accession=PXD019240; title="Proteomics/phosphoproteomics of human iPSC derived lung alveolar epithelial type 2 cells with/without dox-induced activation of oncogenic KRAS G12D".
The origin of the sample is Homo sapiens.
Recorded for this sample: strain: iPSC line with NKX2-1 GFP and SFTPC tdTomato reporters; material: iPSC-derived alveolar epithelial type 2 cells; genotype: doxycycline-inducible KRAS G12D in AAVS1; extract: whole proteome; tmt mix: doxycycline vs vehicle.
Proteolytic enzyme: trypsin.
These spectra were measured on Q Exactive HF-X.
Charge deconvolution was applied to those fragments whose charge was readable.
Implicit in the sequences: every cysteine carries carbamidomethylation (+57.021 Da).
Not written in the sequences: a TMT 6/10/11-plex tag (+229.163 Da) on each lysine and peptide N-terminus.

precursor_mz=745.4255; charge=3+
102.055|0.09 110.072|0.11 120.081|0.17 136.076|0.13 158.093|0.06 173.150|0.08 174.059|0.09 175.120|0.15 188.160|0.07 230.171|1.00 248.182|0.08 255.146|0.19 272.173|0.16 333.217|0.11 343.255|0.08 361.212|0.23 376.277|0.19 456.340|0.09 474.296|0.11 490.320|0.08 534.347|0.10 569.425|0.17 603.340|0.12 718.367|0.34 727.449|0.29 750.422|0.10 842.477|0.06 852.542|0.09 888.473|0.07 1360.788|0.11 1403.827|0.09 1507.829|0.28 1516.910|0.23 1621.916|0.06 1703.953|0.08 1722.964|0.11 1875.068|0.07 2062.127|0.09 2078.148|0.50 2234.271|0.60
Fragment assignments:
| m/z | ion |
|---|---|
| 230.171 | intact tag |
| 2234.271 | p |
| 718.367 | b4 |
| 727.449 | y6 |
| 1507.829 | b9 |
| 1516.910 | y11 |
| 361.212 | b1 |
| 255.146 | y2-NH3 |
| 120.081 | F immonium |
| 272.173 | y2 |
| 175.120 | y1 |
| 603.340 | b3 |
| 474.296 | b2 |
| 333.217 | a1 |
| 102.055 | E immonium |
| 1403.827 | y10 |
| 1703.953 | b11-H2O |
| 888.473 | b6 |
| 842.477 | y7 |
| 158.093 | y1-NH3 |
Suggested sequence: MLEDLGFKDLTLQPR
Posterior probability: 99%
Close rivals: none
Theoretical neutral mass: 2233.2546 Da; Precursor error: +0.0 ppm; Cleavages seen: 10 of 14; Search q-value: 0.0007; Source protein: RanBP-type and C3HC4-type zinc finger-containing protein 1 (RBCK1, Q9BYM8); Location: 151-165; Taxon: Homo sapiens; Neutral mass: 2233.255 Da